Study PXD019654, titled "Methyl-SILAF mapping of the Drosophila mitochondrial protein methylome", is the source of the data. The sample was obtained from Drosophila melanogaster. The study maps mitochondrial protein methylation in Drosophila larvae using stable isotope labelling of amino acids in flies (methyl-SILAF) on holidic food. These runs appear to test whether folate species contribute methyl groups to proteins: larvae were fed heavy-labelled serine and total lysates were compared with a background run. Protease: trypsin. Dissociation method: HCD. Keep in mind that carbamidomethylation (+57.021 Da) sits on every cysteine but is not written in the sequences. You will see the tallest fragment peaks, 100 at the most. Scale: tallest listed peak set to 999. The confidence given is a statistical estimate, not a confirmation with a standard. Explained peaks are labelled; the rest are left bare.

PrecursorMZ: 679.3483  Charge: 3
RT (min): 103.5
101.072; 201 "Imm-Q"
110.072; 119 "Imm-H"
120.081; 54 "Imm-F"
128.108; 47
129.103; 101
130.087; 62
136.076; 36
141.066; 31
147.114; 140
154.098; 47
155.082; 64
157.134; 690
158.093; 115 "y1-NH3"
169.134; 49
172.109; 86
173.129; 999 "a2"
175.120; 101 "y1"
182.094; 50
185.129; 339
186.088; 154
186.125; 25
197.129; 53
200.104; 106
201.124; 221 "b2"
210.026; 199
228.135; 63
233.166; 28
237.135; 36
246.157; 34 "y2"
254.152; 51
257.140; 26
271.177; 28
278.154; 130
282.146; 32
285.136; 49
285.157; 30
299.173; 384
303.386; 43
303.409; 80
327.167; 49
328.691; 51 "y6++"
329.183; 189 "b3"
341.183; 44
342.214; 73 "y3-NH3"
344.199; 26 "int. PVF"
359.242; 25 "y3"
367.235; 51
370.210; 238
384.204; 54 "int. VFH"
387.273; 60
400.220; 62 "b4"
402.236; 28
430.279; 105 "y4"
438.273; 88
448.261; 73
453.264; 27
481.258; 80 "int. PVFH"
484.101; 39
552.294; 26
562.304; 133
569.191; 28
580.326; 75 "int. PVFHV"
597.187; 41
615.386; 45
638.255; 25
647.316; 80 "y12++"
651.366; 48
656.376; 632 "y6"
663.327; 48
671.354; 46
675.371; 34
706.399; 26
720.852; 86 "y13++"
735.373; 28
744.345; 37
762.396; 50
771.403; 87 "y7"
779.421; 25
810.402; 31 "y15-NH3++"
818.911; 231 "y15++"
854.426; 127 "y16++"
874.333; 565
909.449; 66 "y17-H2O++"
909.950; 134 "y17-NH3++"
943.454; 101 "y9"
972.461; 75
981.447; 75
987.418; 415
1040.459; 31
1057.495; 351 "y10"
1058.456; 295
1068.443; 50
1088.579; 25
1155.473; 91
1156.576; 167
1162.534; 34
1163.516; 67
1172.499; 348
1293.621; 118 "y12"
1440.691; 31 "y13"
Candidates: {"SIQAPVFHVNGDDPEALAR": "very high"}
Modified residues: none
Formula: C89H138N26O29
Mass error: +5.3 ppm
Share of listed intensity explained: 41%
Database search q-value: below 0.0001
Source protein: Probable 2-oxoadipate dehydrogenase complex component E1 homolog (Oadh, Q9VA02)
Position in protein: 389-407
Protein's organism: Drosophila melanogaster
Observed mass: 2035.023 Da
Order not shown by the fragments: S1-I2, P5-V6, H8-V9, G11-D12, P14-E15